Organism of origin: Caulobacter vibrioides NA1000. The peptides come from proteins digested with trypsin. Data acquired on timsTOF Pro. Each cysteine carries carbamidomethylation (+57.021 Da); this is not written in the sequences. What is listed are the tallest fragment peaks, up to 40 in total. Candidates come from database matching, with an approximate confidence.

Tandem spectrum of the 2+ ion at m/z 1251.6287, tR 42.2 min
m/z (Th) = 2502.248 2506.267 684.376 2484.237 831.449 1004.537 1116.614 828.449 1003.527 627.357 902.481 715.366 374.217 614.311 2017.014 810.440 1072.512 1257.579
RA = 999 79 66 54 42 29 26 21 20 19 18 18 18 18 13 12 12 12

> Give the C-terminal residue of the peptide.
Arginine, i.e. R.

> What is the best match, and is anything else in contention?
1. SIDGLQTIDEGEGAITAFGGPVQAR, probability 99%

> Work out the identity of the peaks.
m/z 374.217: y3
m/z 627.357: y6
m/z 684.376: y7
m/z 831.449: y8
m/z 902.481: y9
m/z 1003.527: y10
m/z 1116.614: y11
m/z 2017.014: y20
m/z 614.311: b6
m/z 715.366: b7
m/z 828.449: b8
m/z 1072.512: b10
m/z 810.440: b8-H2O
m/z 2502.248: precursor

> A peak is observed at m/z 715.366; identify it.
Ion: b7. m/z: 715.366. Corresponds to the first 7 residues (SIDGLQT), charge 1+.

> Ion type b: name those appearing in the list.
b6, b7, b8 and b10.